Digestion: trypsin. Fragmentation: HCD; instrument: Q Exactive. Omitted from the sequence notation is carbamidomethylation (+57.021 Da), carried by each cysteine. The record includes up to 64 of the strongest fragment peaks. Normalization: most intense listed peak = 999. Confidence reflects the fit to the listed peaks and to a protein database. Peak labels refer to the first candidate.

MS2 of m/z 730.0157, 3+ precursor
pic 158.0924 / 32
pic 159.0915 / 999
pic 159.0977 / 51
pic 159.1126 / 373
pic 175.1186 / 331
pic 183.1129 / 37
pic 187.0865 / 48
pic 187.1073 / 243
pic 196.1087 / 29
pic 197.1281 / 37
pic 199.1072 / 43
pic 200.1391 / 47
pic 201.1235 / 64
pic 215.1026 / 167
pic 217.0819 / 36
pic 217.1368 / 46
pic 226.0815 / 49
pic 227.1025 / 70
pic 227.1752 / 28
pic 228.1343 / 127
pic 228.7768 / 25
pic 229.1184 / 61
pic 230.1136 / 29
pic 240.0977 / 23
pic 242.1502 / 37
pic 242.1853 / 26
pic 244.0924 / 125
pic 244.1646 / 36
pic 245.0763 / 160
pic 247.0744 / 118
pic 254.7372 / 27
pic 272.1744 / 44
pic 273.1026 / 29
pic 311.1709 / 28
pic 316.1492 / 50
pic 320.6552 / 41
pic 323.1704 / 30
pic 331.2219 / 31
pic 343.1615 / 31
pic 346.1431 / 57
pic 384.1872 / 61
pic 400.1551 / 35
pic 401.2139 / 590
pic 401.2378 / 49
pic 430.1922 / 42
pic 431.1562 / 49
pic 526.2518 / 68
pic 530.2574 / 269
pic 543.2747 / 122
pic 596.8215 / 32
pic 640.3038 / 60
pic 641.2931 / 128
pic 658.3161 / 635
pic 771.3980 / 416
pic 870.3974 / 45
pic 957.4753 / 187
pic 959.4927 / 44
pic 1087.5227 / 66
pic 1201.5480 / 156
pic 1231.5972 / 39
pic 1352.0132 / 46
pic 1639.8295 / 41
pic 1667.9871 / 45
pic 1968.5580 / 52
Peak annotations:
  158.0924 y1-NH3
  159.0915 imm(W)
  159.1126 a2
  175.1186 y1
  187.1073 b2
  199.1072 int. EP-CO
  200.1391 int. NL-CO
  201.1235 int. VE-CO
  215.1026 int. DV
  217.0819 int. DE-CO
  226.0815 int. EN-H2O
  227.1025 int. EP
  228.1343 int. NL
  229.1184 int. VE
  242.1502 int. IQ
  244.0924 int. EN
  245.0763 int. DE
  247.0744 int. MD
  316.1492 b3
  320.6552 y5-H2O 2+
  343.1615 int. VEN
  346.1431 int. MDV
  384.1872 y3-NH3
  401.2139 y3
  430.1922 b4
  431.1562 int. DEW
  526.2518 b5-NH3
  530.2574 y4
  543.2747 b5
  640.3038 y5-H2O
  641.2931 y5-NH3
  658.3161 y5
  771.3980 y6
  870.3974 b8-H2O
  957.4753 y7
  1201.5480 y9
Interpretation: SVENLMDVVDEWIQEPER, 0.99
Formula: C94H146N24O34S | Monoisotopic mass: 2187.0154 Da | Mass error: +4.5 ppm | Cleavages seen: 11 of 17 | Observed mass: 2187.025 Da